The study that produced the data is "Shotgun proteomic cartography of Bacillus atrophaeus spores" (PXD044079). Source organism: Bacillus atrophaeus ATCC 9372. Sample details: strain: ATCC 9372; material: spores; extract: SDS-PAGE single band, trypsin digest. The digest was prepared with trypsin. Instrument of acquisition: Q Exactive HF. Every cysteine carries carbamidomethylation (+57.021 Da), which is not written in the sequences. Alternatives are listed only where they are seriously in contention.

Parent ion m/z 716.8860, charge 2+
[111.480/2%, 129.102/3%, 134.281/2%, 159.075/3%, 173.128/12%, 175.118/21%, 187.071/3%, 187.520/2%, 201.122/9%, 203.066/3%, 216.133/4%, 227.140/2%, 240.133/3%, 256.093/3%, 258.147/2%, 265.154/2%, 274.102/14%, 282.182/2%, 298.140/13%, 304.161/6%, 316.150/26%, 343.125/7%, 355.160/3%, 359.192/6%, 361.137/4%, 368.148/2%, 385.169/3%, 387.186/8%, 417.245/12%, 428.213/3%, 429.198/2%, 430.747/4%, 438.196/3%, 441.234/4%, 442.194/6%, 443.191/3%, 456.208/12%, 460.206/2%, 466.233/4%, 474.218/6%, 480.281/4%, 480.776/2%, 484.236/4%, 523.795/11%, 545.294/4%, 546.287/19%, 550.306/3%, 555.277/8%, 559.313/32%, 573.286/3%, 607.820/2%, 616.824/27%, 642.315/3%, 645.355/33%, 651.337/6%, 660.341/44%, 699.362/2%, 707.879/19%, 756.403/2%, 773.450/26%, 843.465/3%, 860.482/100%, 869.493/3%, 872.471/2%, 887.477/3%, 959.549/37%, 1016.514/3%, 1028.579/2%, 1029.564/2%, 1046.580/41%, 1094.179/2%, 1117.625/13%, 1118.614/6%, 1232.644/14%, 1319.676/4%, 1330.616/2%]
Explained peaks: 159.075 = AS internal, 173.128 = a2, 175.118 = y1, 187.071 = DA internal, 201.122 = b2, 203.066 = SD internal, 216.133 = SK internal, 256.093 = SDA-18 internal, 274.102 = SDA internal, 298.140 = b3-18, 304.161 = y2, 316.150 = b3, 359.192 = a4, 361.137 = SDAS internal, 387.186 = b4, 417.245 = y3, 430.747 = y7^2, 456.208 = b5-18, 474.218 = b5, 480.281 = y8^2, 523.795 = y9^2, 545.294 = a6, 546.287 = y4, 550.306 = y10-18^2, 555.277 = b6-18, 559.313 = y10^2, 573.286 = b6, 607.820 = y11-18^2, 616.824 = y11^2, 645.355 = y5, 651.337 = y12-18^2, 660.341 = y12^2, 707.879 = p-18^2, 773.450 = y6, 860.482 = y7, 887.477 = b9, 959.549 = y8, 1016.514 = b10, 1028.579 = y9-18, 1029.564 = y9-17, 1046.580 = y9, 1117.625 = y10, 1232.644 = y11, 1319.676 = y12
Sequence: LSDASVSKVEIER
Conf.: 99%
PTMs: none
Molecular formula: C60H105N17O23
Bonds covered: 12 of 12
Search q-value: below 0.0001
From protein: Small ribosomal subunit protein uS3 (rpsC, A0ABM5M3U0)
Location: 46-58
Protein's organism: Bacillus atrophaeus
Measured neutral mass: 1431.757 Da
Order not fixed by the main ion series: none